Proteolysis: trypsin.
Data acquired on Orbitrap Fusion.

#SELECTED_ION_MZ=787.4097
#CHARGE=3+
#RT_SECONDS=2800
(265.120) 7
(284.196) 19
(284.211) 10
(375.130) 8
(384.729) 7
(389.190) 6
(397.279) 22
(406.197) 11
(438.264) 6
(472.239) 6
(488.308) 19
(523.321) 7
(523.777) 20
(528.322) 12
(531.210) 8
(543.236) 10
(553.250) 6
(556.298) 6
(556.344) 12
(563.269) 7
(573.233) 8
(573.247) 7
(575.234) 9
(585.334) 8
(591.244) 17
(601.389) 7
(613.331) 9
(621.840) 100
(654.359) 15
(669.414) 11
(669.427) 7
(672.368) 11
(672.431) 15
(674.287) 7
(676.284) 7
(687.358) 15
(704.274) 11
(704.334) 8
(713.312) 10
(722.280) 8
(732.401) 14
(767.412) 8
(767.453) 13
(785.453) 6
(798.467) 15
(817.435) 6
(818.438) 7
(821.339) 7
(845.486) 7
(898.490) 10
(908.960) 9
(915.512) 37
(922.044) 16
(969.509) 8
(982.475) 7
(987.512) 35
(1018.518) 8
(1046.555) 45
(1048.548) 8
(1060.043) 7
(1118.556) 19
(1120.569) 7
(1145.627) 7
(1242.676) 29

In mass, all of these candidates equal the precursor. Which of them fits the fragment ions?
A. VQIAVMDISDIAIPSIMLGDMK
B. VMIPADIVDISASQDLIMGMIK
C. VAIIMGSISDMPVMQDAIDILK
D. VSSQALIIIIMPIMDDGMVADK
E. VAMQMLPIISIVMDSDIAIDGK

Option C: VAIIMGSISDMPVMQDAIDILK.

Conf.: confident, 99%
Fragment assignments: 621.840 = y11++; 1046.555 = y9+; 915.512 = y8+; 987.512 = b10+; 1242.676 = y11+; 397.279 = b4+; 523.777 = y9++; 284.196 = b3+; 488.308 = y4+; 1118.556 = b11+; 687.358 = y12++; 654.359 = b7-H2O+; 672.431 = y6+; 767.453 = b8-H2O+; 528.322 = b5+; 672.368 = b7+; 898.490 = y8-NH3+; 613.331 = y11-NH3++; 969.509 = b10-H2O+; 375.130 = int MQD; 585.334 = b6+; 982.475 = y18++; 601.389 = y5+; 1145.627 = y10+; 785.453 = b8+